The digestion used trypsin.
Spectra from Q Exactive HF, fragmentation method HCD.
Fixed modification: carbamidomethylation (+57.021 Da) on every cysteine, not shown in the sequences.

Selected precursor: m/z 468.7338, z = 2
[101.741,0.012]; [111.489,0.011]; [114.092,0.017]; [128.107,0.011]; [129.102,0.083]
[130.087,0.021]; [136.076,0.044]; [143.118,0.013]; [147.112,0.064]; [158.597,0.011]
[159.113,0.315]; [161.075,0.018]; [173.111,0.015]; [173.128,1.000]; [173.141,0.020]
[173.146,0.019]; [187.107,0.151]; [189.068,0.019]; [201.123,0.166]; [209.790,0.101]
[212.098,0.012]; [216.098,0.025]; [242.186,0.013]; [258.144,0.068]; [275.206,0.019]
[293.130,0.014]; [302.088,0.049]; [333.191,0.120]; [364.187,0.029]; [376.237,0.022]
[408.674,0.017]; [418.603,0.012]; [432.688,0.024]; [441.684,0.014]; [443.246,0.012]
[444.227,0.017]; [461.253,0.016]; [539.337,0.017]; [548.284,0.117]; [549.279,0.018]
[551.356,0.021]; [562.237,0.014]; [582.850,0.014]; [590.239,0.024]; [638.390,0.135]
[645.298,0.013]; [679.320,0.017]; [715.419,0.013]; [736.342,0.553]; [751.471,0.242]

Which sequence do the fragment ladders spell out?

Since the precursor at m/z 468.7338 has charge 2+, its neutral mass is 935.453 Da.

y ions read from the C-terminal end; the starting point is water plus a proton (19.018):
y1 147.112: +128.094 = K
y2 333.191: +186.079 = W
y3 461.253: +128.062 = Q
y4 548.284: +87.031 = S
y5 679.320: +131.036 = M
y6 736.342: +57.022 = G
Interval from the last y ion to the full peptide (MH+): 200.12 = a mass that would fit L/I + S, or T + V

The b series goes from the N-terminus, and its starting value is a proton (1.007):
b2 201.123: +200.116 = a mass that would fit L/I + S, or T + V
b3 258.144: +57.021 = G

Partial sequence: [200.116]GMSQWK.

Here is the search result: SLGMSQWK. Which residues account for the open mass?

The gap of 200.116 is SL, calculated 200.116.
Its calculated mass is 935.453 Da, and the precursor gives 935.453.

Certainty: near certain, 99%
Interpreted peaks: 129.10 y1-H2O, 130.09 y1-NH3, 147.11 y1, 161.08 internal GM-CO, 173.13 a2, 189.07 internal GM, 201.12 b2, 216.10 internal SQ, 258.14 b3, 333.19 y2, 444.23 y3-NH3, 461.25 y3, 548.28 y4, 679.32 y5, 736.34 y6